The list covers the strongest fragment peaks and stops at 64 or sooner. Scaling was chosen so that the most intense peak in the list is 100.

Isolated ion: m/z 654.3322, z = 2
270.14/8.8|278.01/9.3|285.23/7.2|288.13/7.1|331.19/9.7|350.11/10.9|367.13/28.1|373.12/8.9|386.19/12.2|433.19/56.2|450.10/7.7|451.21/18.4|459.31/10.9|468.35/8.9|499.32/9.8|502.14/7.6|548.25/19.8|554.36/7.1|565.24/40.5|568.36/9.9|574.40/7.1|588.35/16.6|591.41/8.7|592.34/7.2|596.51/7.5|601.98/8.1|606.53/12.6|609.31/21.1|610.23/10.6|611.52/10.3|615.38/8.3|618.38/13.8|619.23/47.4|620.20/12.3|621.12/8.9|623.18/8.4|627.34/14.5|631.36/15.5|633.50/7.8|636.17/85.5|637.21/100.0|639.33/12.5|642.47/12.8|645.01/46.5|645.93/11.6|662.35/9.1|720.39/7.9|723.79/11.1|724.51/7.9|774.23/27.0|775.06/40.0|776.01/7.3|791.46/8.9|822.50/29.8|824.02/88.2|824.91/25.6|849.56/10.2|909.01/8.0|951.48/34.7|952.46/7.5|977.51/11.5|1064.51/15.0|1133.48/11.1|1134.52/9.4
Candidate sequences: {"TAAIEYAEQGVR": 0.99}
PTMs: none
Molecular formula: C56H90N16O20
Precursor error: -1.4 ppm
Matched intensity: 22%
Explained peaks:
  331.19 y3
  459.31 y4
  468.35 b5-18
  568.36 y10^2
  588.35 y5
  631.36 b6-18
  645.01 precursor-18^2
  720.39 b7
  822.50 y7
  849.56 b8
  951.48 y8
  952.46 y8 iso1
  977.51 b9
  1064.51 y9
  1133.48 b11
  1134.52 b11 iso1

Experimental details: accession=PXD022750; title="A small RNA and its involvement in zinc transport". Organism: Haloferax volcanii. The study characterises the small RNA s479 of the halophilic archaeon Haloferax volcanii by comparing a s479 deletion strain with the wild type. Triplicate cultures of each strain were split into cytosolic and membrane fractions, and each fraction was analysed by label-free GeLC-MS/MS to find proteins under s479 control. Sample conditions: strain: H66; genotype: wild type; material: cells; extract: cytosolic fraction; medium: Hv-Ca medium with uracil; time: exponential phase (OD650 0.6-0.74). Proteins were digested with trypsin. Peptides were fragmented with CID and the spectra were recorded on LTQ Orbitrap Velos. The fragment scans are low resolution (about ±0.5 m/z).